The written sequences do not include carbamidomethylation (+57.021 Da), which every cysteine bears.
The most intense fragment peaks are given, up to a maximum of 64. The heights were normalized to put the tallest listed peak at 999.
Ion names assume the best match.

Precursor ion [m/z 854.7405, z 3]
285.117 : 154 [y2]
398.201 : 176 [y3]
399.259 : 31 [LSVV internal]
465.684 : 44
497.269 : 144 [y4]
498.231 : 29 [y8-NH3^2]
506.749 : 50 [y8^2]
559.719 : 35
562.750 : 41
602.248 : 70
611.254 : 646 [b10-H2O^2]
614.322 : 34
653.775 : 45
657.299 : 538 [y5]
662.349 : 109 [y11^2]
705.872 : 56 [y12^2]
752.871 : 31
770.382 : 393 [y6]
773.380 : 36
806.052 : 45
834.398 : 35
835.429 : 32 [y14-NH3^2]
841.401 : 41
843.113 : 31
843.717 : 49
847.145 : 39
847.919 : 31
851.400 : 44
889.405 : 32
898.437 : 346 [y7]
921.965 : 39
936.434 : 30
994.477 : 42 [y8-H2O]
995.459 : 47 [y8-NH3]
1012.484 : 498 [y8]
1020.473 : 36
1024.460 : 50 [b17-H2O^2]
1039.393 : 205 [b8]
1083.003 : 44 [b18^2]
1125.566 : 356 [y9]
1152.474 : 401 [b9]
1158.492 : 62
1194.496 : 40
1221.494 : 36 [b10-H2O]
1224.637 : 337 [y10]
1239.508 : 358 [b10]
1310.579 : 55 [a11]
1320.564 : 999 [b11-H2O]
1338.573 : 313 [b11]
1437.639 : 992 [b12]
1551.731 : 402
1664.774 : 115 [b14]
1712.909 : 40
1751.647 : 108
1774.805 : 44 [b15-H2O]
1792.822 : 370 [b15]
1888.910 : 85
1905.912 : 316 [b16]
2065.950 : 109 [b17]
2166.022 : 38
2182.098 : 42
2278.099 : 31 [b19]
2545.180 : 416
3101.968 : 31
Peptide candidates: {"RM(+15.99)PCAEDYLSVVLNQLCVLHE": "likely, 80%", "RMP(+15.99)CAEDYLSVVLNQLCVLHE": "long shot, 15%"}
The doubt is over which residue is modified.
Protein: Albumin (ALB, P02768)

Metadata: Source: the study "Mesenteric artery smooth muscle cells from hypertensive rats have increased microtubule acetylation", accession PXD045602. Organism: Rattus norvegicus. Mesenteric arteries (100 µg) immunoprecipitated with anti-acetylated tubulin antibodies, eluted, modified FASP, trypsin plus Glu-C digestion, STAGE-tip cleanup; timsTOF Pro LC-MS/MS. Conditions of this sample: material: mesenteric artery; extract: anti-acetylated tubulin immunoprecipitation, trypsin and Glu-C digest. Proteolysis was carried out with trypsin. Instrument of acquisition: timsTOF Pro. Multiply charged fragments may be listed at their singly charged m/z, since the data were charge-deconvoluted.